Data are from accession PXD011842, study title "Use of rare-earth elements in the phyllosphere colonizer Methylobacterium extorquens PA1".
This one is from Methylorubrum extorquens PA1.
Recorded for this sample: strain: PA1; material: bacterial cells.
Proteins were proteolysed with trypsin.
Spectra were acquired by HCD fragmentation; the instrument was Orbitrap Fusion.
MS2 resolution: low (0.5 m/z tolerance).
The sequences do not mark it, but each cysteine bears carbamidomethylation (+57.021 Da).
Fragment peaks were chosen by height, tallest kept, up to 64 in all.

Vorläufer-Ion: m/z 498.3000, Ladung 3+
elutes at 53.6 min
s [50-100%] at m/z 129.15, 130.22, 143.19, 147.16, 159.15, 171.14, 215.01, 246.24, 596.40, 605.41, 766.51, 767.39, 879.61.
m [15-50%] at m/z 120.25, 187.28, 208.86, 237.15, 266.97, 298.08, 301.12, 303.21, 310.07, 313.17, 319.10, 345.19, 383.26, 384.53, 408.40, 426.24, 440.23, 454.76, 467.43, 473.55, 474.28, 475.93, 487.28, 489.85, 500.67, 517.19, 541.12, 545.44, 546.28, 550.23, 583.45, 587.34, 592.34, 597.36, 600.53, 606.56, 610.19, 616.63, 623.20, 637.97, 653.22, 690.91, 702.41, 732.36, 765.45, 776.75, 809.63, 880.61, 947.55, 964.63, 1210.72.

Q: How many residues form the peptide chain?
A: Number of residues: 15.

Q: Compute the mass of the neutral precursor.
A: Neutral mass: 1491.878 Da; formula: (m/z − 1.00728) × 3.

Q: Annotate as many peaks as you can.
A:
147.16,y_1 +K
246.24,y_2 +V
345.19,y_3 +V
766.51,y_7
879.61,y_8 +L
440.23,y_8++
475.93,y_9++ +A
605.41,y_12++ +TGT
171.14,b_2 +LG
129.15,y_1-H2O
143.19,a_2
767.39,y_7 isotope
880.61,y_8 isotope

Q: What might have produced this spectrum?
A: LGITGTALGNHLVVK
Confidence in the match: near certain